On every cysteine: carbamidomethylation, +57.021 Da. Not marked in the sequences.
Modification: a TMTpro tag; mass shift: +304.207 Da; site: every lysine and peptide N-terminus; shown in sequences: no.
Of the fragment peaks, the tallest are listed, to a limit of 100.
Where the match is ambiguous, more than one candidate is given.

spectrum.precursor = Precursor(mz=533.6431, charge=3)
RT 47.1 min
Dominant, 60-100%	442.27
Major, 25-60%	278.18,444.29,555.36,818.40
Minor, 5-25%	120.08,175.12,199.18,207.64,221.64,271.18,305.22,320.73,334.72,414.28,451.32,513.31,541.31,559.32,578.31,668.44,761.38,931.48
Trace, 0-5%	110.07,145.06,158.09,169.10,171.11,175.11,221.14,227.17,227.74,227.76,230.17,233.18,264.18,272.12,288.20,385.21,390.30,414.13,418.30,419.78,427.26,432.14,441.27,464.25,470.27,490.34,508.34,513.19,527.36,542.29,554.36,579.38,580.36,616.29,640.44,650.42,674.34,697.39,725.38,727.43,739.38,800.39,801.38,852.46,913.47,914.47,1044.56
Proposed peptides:
1) HLLLGSDN(+0.98)GVIR (prob. 99%)
Formula: C64[13C]7H120N18[15N]2O21; Calculated monoisotopic mass: 1597.9112 Da; Precursor mass error: -2.4 ppm; Source protein: WD repeat-containing protein 81 (WDR81, Q562E7); Residues: 1927-1938; Taxon: Homo sapiens
Fragment assignments: {"y1": 175.12, "y2": 288.20, "y4": 444.29, "y5": 559.32, "y6": 674.34, "y7": 761.38, "y8": 818.40, "y9": 931.48, "y10": 1044.56, "b1": 442.27, "b1 2+": 221.64, "b2": 555.36, "b2 2+": 278.18, "b3": 668.44, "b3 2+": 334.72, "b5 2+": 419.78, "b8 2+": 578.31, "y1-NH3": 158.09, "y2-NH3": 271.18, "y4-NH3": 427.26, "y5-NH3": 542.29, "y8-H2O": 800.39, "y8-NH3": 801.38, "y9-H2O": 913.47, "y9-NH3": 914.47, "a1": 414.28, "a2": 527.36, "a3": 640.44, "internal-GS": 145.06, "internal-LG": 171.11, "internal-LL-CO": 199.18, "internal-LL": 227.17, "internal-N(+0.98)GV": 272.12, "internal-N(+0.98)GVI": 385.21, "H immonium": 110.07, "intact tag": 305.22}

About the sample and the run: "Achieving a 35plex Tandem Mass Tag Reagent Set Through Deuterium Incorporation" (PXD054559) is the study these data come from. The sample was prepared from Homo sapiens. The sample: material: cells. Proteolytic enzyme: trypsin. The experiment used HCD for fragmentation.